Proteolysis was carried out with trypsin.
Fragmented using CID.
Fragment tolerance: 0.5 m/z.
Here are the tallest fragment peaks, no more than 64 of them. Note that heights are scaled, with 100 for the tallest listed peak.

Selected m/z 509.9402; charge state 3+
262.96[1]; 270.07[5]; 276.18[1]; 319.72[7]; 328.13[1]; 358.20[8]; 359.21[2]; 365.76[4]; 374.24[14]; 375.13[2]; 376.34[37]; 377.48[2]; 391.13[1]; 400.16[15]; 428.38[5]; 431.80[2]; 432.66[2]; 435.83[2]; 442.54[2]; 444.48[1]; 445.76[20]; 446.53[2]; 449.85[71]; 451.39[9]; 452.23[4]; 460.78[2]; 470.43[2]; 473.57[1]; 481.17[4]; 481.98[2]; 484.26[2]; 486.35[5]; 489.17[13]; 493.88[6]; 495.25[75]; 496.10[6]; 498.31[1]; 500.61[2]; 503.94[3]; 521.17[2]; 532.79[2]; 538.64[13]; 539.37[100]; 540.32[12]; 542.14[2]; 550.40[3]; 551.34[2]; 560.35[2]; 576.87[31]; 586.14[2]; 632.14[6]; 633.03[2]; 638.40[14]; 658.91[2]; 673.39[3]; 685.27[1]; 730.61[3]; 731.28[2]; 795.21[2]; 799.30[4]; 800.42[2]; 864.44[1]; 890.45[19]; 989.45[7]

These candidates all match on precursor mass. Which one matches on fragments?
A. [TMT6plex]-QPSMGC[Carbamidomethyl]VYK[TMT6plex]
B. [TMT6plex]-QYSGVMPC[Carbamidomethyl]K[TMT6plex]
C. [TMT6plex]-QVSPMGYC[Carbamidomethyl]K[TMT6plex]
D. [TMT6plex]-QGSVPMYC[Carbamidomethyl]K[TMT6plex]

Select A ([TMT6plex]-QPSMGC[Carbamidomethyl]VYK[TMT6plex]).

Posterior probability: 0.99
Peak labels: 319.72 y3^2; 358.20 b1; 359.21 b1 13C; 365.76 b5^2; 376.34 y1; 377.48 y1 13C; 400.16 y4^2; 428.38 y5^2; 445.76 b6^2; 486.35 b7-H2O^2; 493.88 y6^2; 495.25 b7^2; 539.37 y2; 540.32 y2 13C; 576.87 b8^2; 638.40 y3; 673.39 b4; 890.45 b6; 989.45 b7